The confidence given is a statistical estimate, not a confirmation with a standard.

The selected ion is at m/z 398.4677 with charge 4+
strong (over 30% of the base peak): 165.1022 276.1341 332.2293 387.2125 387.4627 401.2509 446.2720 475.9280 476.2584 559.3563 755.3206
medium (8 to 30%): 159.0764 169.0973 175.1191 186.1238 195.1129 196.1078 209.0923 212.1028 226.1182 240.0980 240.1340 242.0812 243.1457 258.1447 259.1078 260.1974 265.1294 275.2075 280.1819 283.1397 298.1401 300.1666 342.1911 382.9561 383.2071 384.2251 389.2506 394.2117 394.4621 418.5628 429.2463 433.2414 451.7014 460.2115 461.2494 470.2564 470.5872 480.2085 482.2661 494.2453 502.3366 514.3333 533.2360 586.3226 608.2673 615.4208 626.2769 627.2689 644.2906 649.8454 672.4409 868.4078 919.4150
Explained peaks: y(2) +K[+57.0215]K at 332.2293 | y(3) +N at 446.2720 | y(4) +I at 559.3563 | y(4)++ at 280.1819 | y(5) +L at 672.4409 | b(2) +FQ at 276.1341 | b(4) +QE at 533.2360 | b(7) +KEE at 919.4150 | b(7)++ at 460.2115 | y(3)-NH3 at 429.2463 | y(10)-NH3++ at 649.8454 | b(2)-NH3 at 259.1078 | b(7)-NH3++ at 451.7014 | precursor-NH3++++ at 394.2117 | precursor-NH3++++ isotope at 394.4621
Potential peptides:
1) FQQEKEELINK[+57.0215]K [0.50]
2) FQQEKEELINKK[+57.0215] [0.20]
These differ only in where the modification sits.

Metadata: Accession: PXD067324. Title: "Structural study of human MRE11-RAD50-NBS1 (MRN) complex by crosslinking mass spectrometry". The sample derives from Homo sapiens. Sample details: material: purified recombinant MRN complex with ATM and DNA; strain: Expi293F (expression host); treatment: BS3 crosslinking with 80 bp dsDNA, ATP and ATM; extract: in-gel trypsin digest. Protein digestion was performed with trypsin. Spectra were acquired on Orbitrap Exploris 480. Multiply charged fragments may be listed at their singly charged m/z, since the data were charge-deconvoluted.